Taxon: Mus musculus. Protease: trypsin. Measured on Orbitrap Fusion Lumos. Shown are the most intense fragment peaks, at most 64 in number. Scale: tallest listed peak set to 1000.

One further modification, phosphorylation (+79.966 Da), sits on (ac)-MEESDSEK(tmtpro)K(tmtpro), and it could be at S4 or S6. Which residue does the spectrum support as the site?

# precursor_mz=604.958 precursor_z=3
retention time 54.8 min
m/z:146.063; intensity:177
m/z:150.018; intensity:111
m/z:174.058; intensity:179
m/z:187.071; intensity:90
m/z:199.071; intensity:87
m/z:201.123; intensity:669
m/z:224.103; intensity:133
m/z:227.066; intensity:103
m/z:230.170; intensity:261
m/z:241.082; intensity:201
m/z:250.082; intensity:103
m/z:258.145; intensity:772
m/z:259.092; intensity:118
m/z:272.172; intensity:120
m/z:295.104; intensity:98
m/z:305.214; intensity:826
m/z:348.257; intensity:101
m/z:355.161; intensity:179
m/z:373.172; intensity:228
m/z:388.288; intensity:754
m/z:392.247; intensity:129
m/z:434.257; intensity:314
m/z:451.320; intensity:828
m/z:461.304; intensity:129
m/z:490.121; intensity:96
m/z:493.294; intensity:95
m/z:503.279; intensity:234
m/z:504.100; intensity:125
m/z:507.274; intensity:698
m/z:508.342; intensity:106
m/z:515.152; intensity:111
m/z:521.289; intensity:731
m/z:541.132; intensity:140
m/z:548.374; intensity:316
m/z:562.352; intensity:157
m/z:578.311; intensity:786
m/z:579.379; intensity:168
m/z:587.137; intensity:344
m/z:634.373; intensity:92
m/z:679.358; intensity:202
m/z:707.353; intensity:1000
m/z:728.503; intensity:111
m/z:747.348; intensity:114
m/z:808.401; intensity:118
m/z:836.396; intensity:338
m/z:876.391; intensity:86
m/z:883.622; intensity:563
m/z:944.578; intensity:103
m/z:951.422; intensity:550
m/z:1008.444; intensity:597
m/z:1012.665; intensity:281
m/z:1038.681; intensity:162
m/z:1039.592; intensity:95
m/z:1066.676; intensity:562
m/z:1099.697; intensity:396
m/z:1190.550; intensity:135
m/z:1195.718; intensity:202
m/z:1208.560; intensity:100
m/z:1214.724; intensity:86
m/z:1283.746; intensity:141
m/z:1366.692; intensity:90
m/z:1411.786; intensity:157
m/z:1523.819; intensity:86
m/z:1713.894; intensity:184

The answer is S4, corresponding to (ac)-MEES(ph)DSEK(tmtpro)K(tmtpro). Placement on S4 fits y(4) at 1099.697 and y(5) at 1214.724; placement on S6 does not.

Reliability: 0.95
Labelled peaks: y(1) (451.320); cleaved tag (305.214); y(2) (883.622); y(4) (1099.697); y(3) (1012.665); b(1) (174.058); a(1) (146.063); y(6)-98 (1283.746); y(5) (1214.724)